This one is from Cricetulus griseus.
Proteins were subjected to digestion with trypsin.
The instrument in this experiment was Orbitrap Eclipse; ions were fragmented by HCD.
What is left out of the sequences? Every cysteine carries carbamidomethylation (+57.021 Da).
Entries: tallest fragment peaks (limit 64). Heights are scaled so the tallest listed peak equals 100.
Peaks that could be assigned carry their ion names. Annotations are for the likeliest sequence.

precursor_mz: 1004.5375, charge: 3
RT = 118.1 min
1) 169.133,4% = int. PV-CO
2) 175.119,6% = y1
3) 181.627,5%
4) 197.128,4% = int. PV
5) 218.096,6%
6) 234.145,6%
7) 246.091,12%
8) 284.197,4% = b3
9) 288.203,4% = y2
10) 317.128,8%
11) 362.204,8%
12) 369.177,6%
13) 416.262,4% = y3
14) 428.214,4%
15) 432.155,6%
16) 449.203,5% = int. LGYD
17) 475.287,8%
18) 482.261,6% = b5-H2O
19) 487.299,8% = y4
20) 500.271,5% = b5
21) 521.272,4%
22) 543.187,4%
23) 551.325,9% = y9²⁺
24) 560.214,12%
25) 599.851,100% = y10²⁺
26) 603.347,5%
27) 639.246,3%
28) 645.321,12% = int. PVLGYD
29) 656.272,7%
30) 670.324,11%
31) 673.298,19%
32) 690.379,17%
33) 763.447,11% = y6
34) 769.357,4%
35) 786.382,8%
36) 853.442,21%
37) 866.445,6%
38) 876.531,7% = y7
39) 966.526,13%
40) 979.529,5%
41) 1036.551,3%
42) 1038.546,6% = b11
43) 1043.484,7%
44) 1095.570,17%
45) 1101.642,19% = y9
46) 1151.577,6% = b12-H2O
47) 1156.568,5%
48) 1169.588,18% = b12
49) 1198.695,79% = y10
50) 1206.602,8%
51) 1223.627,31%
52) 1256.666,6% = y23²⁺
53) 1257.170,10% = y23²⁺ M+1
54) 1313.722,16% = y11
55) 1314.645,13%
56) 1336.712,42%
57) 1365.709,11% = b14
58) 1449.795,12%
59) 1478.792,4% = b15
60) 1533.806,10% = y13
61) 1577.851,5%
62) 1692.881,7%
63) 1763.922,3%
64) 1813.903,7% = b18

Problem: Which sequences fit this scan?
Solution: GLLSEPGPSSLMPVLGYDPPQLYLAQLR - 99%
Probable second peptide in the scan: NMADQIIQEIYSQIQSK [z=2] - y2 234.145; b2 246.091; b3 317.128; y3 362.204; b4 432.155; y4 475.287; b5 560.214; y5 603.347; b6 673.298; y6 690.379; b7 786.382; y7 853.442; y8 966.526; b9 1043.484; y9 1095.570; b10 1156.568; y10 1223.627; y11 1336.712; y12 1449.795; y13 1577.851; y14 1692.881; y15 1763.922